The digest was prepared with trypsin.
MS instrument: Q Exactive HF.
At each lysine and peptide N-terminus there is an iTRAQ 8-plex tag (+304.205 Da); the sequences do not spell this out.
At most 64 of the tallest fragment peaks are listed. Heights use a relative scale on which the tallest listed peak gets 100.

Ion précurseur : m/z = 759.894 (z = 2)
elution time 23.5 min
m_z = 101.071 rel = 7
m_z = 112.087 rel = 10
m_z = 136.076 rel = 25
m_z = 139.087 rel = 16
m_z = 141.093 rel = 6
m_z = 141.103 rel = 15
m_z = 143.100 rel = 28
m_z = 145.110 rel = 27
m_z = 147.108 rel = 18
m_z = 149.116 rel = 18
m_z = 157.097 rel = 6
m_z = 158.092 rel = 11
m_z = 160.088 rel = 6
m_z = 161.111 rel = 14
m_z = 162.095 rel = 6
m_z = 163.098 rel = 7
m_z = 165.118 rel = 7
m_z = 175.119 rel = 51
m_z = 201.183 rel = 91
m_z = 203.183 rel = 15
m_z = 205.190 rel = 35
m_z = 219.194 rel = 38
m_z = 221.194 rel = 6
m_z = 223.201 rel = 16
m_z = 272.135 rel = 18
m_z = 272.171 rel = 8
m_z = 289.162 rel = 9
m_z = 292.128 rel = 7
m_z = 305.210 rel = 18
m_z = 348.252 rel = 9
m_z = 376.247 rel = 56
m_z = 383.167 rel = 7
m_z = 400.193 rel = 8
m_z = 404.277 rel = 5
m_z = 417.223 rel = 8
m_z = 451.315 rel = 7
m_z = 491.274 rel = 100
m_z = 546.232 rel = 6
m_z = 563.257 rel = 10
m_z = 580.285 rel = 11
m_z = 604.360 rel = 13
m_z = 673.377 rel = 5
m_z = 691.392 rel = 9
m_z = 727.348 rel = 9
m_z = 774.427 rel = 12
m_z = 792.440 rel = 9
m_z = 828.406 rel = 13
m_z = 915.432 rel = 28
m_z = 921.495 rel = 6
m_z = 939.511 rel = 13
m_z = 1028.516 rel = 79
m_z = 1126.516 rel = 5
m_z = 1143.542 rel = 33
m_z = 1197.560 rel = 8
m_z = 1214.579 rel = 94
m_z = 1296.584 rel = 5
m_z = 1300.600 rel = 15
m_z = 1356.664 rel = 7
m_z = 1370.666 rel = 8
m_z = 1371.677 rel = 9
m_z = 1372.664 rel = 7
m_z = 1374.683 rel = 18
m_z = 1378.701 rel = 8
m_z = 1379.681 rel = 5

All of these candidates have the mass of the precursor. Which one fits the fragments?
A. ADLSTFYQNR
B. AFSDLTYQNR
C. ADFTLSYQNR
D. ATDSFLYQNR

A: ADLSTFYQNR. Totals of matched b and y ions: 15 for A, 7 for B, 9 for C and 7 for D.

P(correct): 0.99
Peak identities:
491.274: b2
1028.516: y8
376.247: b1
175.119: y1
1143.542: y9
915.432: y7
136.076: imm. Y
305.210: intact tag
272.135: y2-NH3
939.511: b6
604.360: b3
828.406: y6
774.427: b5-H2O
158.092: y1-NH3
580.285: y4
563.257: y4-NH3
112.087: imm. R-NH3
727.348: y5
289.162: y2
348.252: a1
691.392: b4
792.440: b5
400.193: y3-NH3
417.223: y3
292.128: internal YQ
101.071: imm. Q
921.495: b6-H2O
673.377: b4-H2O
1126.516: y9-NH3